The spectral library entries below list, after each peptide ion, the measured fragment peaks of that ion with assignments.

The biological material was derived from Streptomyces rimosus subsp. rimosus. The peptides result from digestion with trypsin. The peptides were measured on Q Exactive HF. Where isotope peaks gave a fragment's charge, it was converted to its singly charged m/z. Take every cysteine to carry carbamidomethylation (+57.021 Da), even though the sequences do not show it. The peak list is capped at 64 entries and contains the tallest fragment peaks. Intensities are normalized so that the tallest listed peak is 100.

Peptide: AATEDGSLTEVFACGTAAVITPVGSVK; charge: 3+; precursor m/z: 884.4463
197.13 | 8 = int(PV)
201.09 | 7
212.10 | 6
213.09 | 6 = int(TE-H2O)
215.14 | 5 = int(LT)
226.12 | 8 = b3-H2O
231.10 | 10 = int(TE)
232.08 | 6 = int(AC)
244.13 | 11 = b3
254.15 | 5 = int(PVG)
301.10 | 24 = int(CGT-H2O)
319.11 | 8 = int(CGT)
333.21 | 5 = y3
341.18 | 6 = int(PVGS)
346.12 | 9 = int(TED)
355.16 | 7 = b4-H2O
372.13 | 12
390.24 | 19 = y4
422.24 | 5
519.20 | 10
585.25 | 6
586.36 | 93 = y6
603.26 | 5
614.25 | 9 = b7-H2O
632.25 | 6 = b7
657.37 | 14
662.29 | 7
687.41 | 81 = y7
693.33 | 6
709.32 | 8
716.34 | 7
727.33 | 12 = b8-H2O
745.33 | 10 = b8
785.38 | 7
800.49 | 100 = y8
810.36 | 6
828.37 | 10 = b9-H2O
846.41 | 8
873.46 | 10
899.56 | 73 = y9
931.49 | 10
939.41 | 7
957.42 | 18 = b10-H2O
970.60 | 79 = y10
975.43 | 10 = b10
1030.57 | 5
1038.49 | 6
1041.63 | 35 = y11
1056.49 | 24 = b11-H2O
1066.57 | 24
1074.50 | 33 = b11
1142.68 | 11 = y12
1181.69 | 15 = y13-H2O
1199.70 | 22 = y13
1203.56 | 16 = b12-H2O
1221.56 | 16 = b12
1274.59 | 12 = b13-H2O
1292.60 | 15 = b13
1341.73 | 7 = y14-H2O
1359.74 | 8 = y14
1367.71 | 5
1430.77 | 7 = y15
1559.83 | 6 = y16-H2O
1663.74 | 8 = b17-H2O
Certainty: very strong

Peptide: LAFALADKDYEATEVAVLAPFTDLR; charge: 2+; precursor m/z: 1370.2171
219.11 | 3 = int(AF)
287.18 | 3
288.20 | 36 = y2
290.15 | 5 = int(AFA)
332.20 | 16 = b3
358.21 | 2
369.25 | 4
375.24 | 6 = a4
403.23 | 25 = b4
429.25 | 2 = int(LAPF)
471.30 | 4
474.27 | 8
488.32 | 6 = a5
516.32 | 8 = b5
518.26 | 3
587.36 | 5 = b6
702.38 | 6 = b7
722.30 | 3
731.37 | 4 = y6-NH3
748.40 | 56 = y6
802.41 | 2 = y7-NH3
819.44 | 36 = y7
830.48 | 3 = b8
906.42 | 3
927.50 | 4 = b9-H2O
932.52 | 30 = y8
945.50 | 18 = b9
1007.47 | 2
1031.59 | 17 = y9
1080.57 | 3 = a10
1102.63 | 27 = y10
1108.57 | 8 = b10
1122.49 | 2
1201.70 | 18 = y11
1219.61 | 2 = b11-H2O
1237.61 | 10 = b11
1290.65 | 3
1308.65 | 5 = b12
1330.74 | 13 = y12
1405.69 | 3
1409.69 | 3 = b13
1431.78 | 23 = y13
1476.72 | 2
1502.82 | 33 = y14
1538.74 | 5 = b14
1619.79 | 2 = b15-H2O
1631.86 | 21 = y15
1637.81 | 6 = b15
1708.84 | 7 = b16
1794.93 | 34 = y16
1807.91 | 8 = b17
1891.95 | 4 = y17-H2O
1909.96 | 37 = y17
1920.99 | 6 = b18
1992.05 | 4 = b19
2038.05 | 6 = y18
2038.06 | 8
2040.03 | 2
2153.07 | 27 = y19
2224.11 | 27 = y20
2337.20 | 9 = b22
2452.21 | 3
2721.42 | 11
2739.43 | 100 = precursor
Certainty: very strong

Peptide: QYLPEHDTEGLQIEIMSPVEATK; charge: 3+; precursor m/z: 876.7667
197.13 | 12 = int(PV)
200.10 | 12
215.14 | 12 = int(IE-CO)
243.13 | 17 = int(IE)
244.17 | 12
264.14 | 25 = a2
270.18 | 21
272.18 | 17
292.13 | 24 = b2
299.17 | 11 = int(GLQ)
319.20 | 16 = y3
326.17 | 16 = int(PVE)
341.22 | 80
387.20 | 9 = b3-H2O
397.21 | 15 = int(PVEA)
405.21 | 25 = b3
413.20 | 11 = int(SPVE)
448.24 | 24 = y4
615.28 | 10
644.36 | 76 = y6
731.40 | 86 = y7
746.38 | 23
766.28 | 14
862.43 | 100 = y8
866.37 | 12 = b7-NH3
879.37 | 10
880.40 | 11
975.52 | 26 = y9
976.52 | 51
1007.45 | 43
1021.58 | 12
1040.51 | 26
1087.56 | 20
1096.46 | 17 = b9-NH3
1104.56 | 94 = y10
1120.53 | 22
1152.50 | 32 = b10-H2O
1153.48 | 65 = b10-NH3
1168.62 | 15
1170.51 | 39 = b10
1218.65 | 44
1238.59 | 10
1249.58 | 15
1255.60 | 24 = a11
1266.57 | 42 = b11-NH3
1266.58 | 18
1283.59 | 45 = b11
1283.61 | 22
1297.61 | 19
1367.63 | 10
1383.66 | 10
1384.65 | 60
1394.64 | 80
1396.65 | 13
1412.65 | 56
1453.75 | 11
1507.71 | 11 = b13-NH3
1525.73 | 12
1544.73 | 13
1554.80 | 11
1636.77 | 13 = b14-NH3
1754.92 | 24
2337.18 | 14 = y21
2629.34 | 15
Certainty: very strong

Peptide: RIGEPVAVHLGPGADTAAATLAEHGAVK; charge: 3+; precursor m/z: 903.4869
251.15 | 2 = int(HL)
341.15 | 4 = int(PGAD)
359.16 | 3 = int(ADTA)
374.24 | 7 = y4
456.26 | 7 = b4
511.30 | 9 = y5
640.34 | 4 = y6
652.38 | 2 = b6
711.38 | 6 = y7
723.42 | 12 = b7
776.92 | 3 = b16-H2O^2
788.50 | 2
794.49 | 10 = a8
822.49 | 51 = b8
824.47 | 6 = y8
885.47 | 4
925.51 | 11 = y9
931.55 | 9 = a9
959.54 | 71 = b9
996.55 | 12 = y10
1035.07 | 2 = b22^2
1044.63 | 7 = a10
1067.59 | 15 = y11
1072.63 | 33 = b10
1105.56 | 5
1118.59 | 4 = y24-NH3^2
1122.58 | 5
1129.65 | 38 = b11
1138.63 | 8 = y12
1140.60 | 2
1239.67 | 12 = y13
1263.60 | 2
1283.73 | 10 = b13
1326.77 | 3 = a14
1347.71 | 3
1349.71 | 2
1354.70 | 6 = y14
1354.76 | 8 = b14
1425.73 | 4 = y15
1469.79 | 20 = b15
1482.75 | 3 = y16
1490.73 | 3
1570.83 | 8 = b16
1579.81 | 35 = y17
1618.82 | 3 = y18-H2O
1636.83 | 40 = y18
1641.87 | 11 = b17
1712.91 | 16 = b18
1749.91 | 14 = y19
1783.94 | 9 = b19
1788.93 | 2
1806.97 | 100
1866.98 | 9 = b20-H2O
1885.00 | 5 = b20
1886.97 | 9 = y20
1980.07 | 3 = b21-H2O
1998.09 | 3 = b21
2198.16 | 9 = b23
2392.24 | 12 = b25
2434.31 | 4
2463.29 | 16 = b26
2562.35 | 11 = b27
2690.44 | 23
2708.46 | 67 = precursor
Certainty: very strong

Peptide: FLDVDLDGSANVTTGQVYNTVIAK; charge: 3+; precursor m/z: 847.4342
175.12 | 23
183.11 | 7
185.17 | 7 = int(VI-CO)
186.09 | 15 = int(AN)
187.11 | 11
200.14 | 10 = y2-H2O
201.12 | 13 = y2-NH3
213.16 | 7 = int(VI)
217.14 | 7
218.15 | 20 = y2
228.14 | 7 = int(QV)
229.12 | 9 = int(LD)
233.17 | 54 = a2
260.10 | 26
261.16 | 31 = b2
285.16 | 49 = int(ANV)
287.14 | 9 = int(TGQ)
302.15 | 7
330.13 | 13 = int(DVD)
331.24 | 22 = y3
359.17 | 23
361.15 | 9
370.25 | 9
376.19 | 59 = b3
398.24 | 8
430.31 | 9 = y4
443.22 | 11 = int(LDVD)
447.26 | 10 = a4
460.22 | 12
475.26 | 10 = b4
517.36 | 7
531.35 | 9 = y5
534.29 | 17
544.24 | 7
590.29 | 19 = b5
645.40 | 22 = y6
703.37 | 11 = b6
744.37 | 13
761.42 | 10
772.35 | 14
808.46 | 71 = y7
812.50 | 7
818.40 | 13 = b7
830.43 | 7
849.46 | 18
907.53 | 37 = y8
961.54 | 31
986.46 | 15
1025.50 | 9
1032.57 | 35
1035.59 | 14 = y9
1050.54 | 8
1075.58 | 8 = y10-NH3
1092.61 | 47 = y10
1133.63 | 21
1147.54 | 15 = b11
1178.63 | 17
1193.66 | 38 = y11
1221.62 | 86
1246.62 | 10
1258.69 | 12
1294.70 | 40 = y12
1360.65 | 8
1694.89 | 100
Certainty: very strong

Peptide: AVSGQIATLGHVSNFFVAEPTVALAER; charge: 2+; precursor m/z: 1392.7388
191.08 | 1
219.09 | 1
273.12 | 3 = int(SGQ)
332.19 | 1
375.20 | 2 = y3
386.20 | 1 = int(SGQI)
443.23 | 4 = b5
457.24 | 2
488.28 | 2 = y4
511.29 | 1
540.28 | 1
556.31 | 4 = b6
559.32 | 5 = y5
627.35 | 2 = b7
710.38 | 4 = b8-H2O
728.40 | 3 = b8
823.47 | 2 = b9-H2O
841.48 | 2 = b9
856.49 | 29 = y8
880.49 | 1 = b10-H2O
898.50 | 2 = b10
985.53 | 8 = y9
1007.57 | 4 = a11
1035.56 | 10 = b11
1056.57 | 15 = y10
1106.61 | 2
1134.63 | 11 = b12
1155.64 | 8 = y11
1221.67 | 2 = b13
1302.70 | 10 = y12
1307.69 | 2 = y25^2
1335.71 | 3 = b14
1449.77 | 6 = y13
1482.77 | 5 = b15
1563.82 | 7 = y14
1629.84 | 3 = b16
1630.82 | 2
1650.85 | 34 = y15
1652.83 | 4
1711.85 | 1
1728.92 | 4 = b17
1749.92 | 17 = y16
1799.94 | 5 = b18
1886.98 | 15 = y17
1928.99 | 11 = b19
1944.01 | 18 = y18
2057.10 | 6 = y19
2058.08 | 5
2158.14 | 13 = y20
2160.11 | 1
2229.18 | 16 = y21
2342.23 | 5 = y22
2527.33 | 3 = y24
2596.34 | 1 = y25-H2O
2610.35 | 2 = b26
2614.35 | 3 = y25
2749.43 | 3
2766.45 | 16
2768.42 | 3
2784.47 | 100 = precursor
Certainty: very strong